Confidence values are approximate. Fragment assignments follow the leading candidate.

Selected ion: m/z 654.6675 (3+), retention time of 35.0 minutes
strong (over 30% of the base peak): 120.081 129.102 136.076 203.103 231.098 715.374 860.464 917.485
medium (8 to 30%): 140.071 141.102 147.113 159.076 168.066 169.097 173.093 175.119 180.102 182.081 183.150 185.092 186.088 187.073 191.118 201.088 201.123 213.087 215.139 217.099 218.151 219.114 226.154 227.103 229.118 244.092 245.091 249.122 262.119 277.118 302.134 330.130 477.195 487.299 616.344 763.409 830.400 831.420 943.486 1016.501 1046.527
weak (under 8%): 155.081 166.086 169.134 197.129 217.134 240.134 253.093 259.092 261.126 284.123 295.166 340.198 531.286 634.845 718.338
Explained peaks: 147.11 (y1+); 218.15 (y2+); 531.29 (y5+); 715.37 (y7+); 830.40 (y8+); 943.49 (y9+); 231.10 (b2+); 302.13 (b3+); 129.10 (y1-H2O+); 201.12 (y2-NH3+); 213.09 (b2-H2O+); 284.12 (b3-H2O+); 203.10 (a2+); 330.13 (int EEA); 477.20 (int EAFE); 120.08 (imm F)
Sequence: TEAFEEALKLDPSNAQAK
Conf.: high
Competing matches: n/a
Modifications: none
Calculated monoisotopic mass: 1960.9742 Da
Bond coverage: 8 of 17
Termini: one end was not made by the enzyme
Order taken from the database: T1-E2, F4-K9, P12-S13, N14-Q16

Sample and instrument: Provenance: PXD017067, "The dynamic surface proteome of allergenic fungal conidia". Experimental condition: organism: Alternaria alternata; material: resting conidia. The digestion used trypsin. Spectra from Q Exactive.